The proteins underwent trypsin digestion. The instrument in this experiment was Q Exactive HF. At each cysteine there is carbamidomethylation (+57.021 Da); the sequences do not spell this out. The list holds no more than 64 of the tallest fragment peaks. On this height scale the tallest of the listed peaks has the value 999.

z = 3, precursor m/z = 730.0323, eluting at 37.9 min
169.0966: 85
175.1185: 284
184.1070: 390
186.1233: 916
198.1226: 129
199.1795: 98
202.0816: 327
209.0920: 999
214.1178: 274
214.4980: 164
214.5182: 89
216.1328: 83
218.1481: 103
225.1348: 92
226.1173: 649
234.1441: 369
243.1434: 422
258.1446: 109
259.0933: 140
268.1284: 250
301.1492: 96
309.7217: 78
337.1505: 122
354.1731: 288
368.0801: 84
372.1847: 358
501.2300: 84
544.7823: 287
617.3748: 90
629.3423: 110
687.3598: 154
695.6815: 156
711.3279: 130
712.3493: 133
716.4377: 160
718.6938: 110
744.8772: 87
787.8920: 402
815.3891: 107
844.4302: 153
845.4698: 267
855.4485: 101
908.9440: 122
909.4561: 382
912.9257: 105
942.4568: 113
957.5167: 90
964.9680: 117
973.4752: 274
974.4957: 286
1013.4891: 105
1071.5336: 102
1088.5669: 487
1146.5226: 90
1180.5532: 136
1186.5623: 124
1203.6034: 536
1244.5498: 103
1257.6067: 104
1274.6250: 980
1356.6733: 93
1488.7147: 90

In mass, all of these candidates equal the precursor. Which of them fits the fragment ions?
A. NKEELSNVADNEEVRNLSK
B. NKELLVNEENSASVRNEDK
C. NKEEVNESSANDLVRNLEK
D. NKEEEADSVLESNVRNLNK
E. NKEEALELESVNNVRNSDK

Option: A; peptide: NKEELSNVADNEEVRNLSK. A count of matched b and y ions gives 17 for A, 4 for B, 6 for C, 7 for D and 7 for E.

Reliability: almost certain
Peak assignments: 186.1233 is int NV-28 | 202.0816 is int SN | 214.1178 is int NV | 216.1328 is y(2)-18 | 225.1348 is b(2)-18 | 226.1173 is b(2)-17 | 234.1441 is y(2) | 243.1434 is b(2) | 258.1446 is int KE | 259.0933 is int EE | 301.1492 is int SNV | 354.1731 is b(3)-18 | 372.1847 is b(3) | 501.2300 is b(4) | 544.7823 is y(9)^2 | 617.3748 is y(5) | 687.3598 is y(12)^2 | 716.4377 is y(6) | 787.8920 is y(14)^2 | 815.3891 is b(7) | 844.4302 is y(15)^2 | 845.4698 is y(7) | 908.9440 is y(16)^2 | 912.9257 is b(16)-17^2 | 957.5167 is y(8)-17 | 964.9680 is y(17)-17^2 | 973.4752 is y(17)^2 | 1071.5336 is y(9)-17 | 1088.5669 is y(9) | 1186.5623 is y(10)-17 | 1203.6034 is y(10) | 1257.6067 is y(11)-17 | 1274.6250 is y(11) | 1356.6733 is y(12)-17